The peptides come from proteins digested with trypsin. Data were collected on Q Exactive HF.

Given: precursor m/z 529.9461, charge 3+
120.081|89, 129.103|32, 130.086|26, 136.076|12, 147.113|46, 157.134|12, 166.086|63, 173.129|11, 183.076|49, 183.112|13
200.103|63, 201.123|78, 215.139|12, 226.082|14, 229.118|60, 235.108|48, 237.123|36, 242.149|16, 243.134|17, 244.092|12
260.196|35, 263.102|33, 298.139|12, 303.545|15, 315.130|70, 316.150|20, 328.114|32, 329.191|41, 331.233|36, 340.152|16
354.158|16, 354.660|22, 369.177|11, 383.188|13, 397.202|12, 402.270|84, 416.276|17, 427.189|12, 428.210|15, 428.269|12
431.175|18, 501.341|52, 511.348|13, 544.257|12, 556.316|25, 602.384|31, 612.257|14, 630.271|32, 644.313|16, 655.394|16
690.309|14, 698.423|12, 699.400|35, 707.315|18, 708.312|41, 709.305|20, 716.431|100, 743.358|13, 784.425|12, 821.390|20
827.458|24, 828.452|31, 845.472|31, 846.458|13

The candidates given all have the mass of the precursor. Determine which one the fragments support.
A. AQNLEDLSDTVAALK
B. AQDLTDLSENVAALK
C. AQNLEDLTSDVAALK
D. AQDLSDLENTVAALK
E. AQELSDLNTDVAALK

Answer: D (AQDLSDLENTVAALK). Matching the b and y ions to the spectrum gives 7 for A, 8 for B, 6 for C, 13 for D and 6 for E.

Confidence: confident, 99%
Interpreted peaks:
| m/z | ion |
|---|---|
| 147.113 | y1 +K |
| 260.196 | y2 +L |
| 331.233 | y3 +A |
| 402.270 | y4 +A |
| 501.341 | y5 +V |
| 602.384 | y6 +T |
| 716.431 | y7 +N |
| 845.472 | y8 +E |
| 200.103 | b2 +AQ |
| 315.130 | b3 +D |
| 428.210 | b4 +L |
| 630.271 | b6 +SD |
| 743.358 | b7 +L |
| 129.103 | y1-H2O |
| 130.086 | y1-NH3 |
| 698.423 | y7-H2O |
| 699.400 | y7-NH3 |
| 827.458 | y8-H2O |
| 828.452 | y8-NH3 |
| 183.076 | b2-NH3 |
| 612.257 | b6-H2O |
| 173.129 | int LS-CO |
| 183.112 | int LS-H2O |
| 201.123 | int LS |
| 215.139 | int LE-CO |
| 229.118 | int DL |
| 242.149 | int VAA |
| 243.134 | int LE |
| 244.092 | int QD |
| 298.139 | int DLS-H2O |
| 316.150 | int DLS |
| 431.175 | int DLSD |